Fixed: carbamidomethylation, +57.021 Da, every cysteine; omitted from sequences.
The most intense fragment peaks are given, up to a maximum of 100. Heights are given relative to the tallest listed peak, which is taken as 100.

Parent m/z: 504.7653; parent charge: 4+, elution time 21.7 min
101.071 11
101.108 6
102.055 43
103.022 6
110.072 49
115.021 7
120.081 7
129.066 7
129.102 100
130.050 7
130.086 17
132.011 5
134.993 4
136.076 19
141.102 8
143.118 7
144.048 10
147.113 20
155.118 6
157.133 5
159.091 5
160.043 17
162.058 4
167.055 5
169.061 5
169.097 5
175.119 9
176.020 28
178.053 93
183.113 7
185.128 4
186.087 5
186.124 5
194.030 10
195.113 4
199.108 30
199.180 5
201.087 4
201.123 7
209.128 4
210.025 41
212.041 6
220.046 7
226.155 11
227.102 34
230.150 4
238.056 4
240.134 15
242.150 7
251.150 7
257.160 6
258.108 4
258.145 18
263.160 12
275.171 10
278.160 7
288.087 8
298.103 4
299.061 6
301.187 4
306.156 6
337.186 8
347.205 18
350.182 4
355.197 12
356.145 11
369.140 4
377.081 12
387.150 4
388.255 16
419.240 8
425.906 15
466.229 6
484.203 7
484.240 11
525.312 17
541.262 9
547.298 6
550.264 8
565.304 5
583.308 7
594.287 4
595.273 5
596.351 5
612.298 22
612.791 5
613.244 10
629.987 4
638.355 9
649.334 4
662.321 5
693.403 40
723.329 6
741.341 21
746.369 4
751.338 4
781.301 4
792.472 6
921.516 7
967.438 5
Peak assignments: 147.113 [y1], 275.171 [y2], 388.255 [y3], 525.312 [y4], 263.160 [y4++], 596.351 [y5], 693.403 [y6], 347.205 [y6++], 792.472 [y7], 921.516 [y8], 638.355 [y11++], 425.906 [y11+++], 629.987 [y17+++], 226.155 [b2], 355.197 [b3], 484.240 [b4], 541.262 [b5], 612.298 [b6], 741.341 [b7], 967.438 [b9], 612.791 [b11++], 662.321 [b12++], 746.369 [b14++], 129.102 [y1-H2O], 130.086 [y1-NH3], 257.160 [y2-H2O], 258.145 [y2-NH3], 209.128 [b2-NH3], 337.186 [b3-H2O], 169.097 [b3-H2O++], 466.229 [b4-H2O], 594.287 [b6-H2O], 595.273 [b6-NH3], 723.329 [b7-H2O], 101.108 [a1], 258.108 [EGA internal], 306.156 [PAH internal], 356.145 [PEE internal], 387.150 [EEGA internal], 419.240 [PAHL internal], 484.203 [PEEGA internal], 547.298 [PAHLQ internal], 583.308 [PEKEV internal], 613.244 [PEEGAE internal], 101.071 [Imm-Q], 102.055 [Imm-E], 110.072 [Imm-H]
Peptide candidates:
  KPEEGAEPEKEVPAHLQK, probability 99%
Mass error: -0.1 ppm
Matched intensity: 54%
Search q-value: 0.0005
Neutral mass: 2015.032 Da
Order not shown by the fragments: P8-E9

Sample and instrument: This one is from Macrostomum lignano. Conditions of this sample: strain: DV1; material: adhesive footprints. The peptides come from proteins digested with trypsin. The instrument in this experiment was Q Exactive; ions were fragmented by HCD.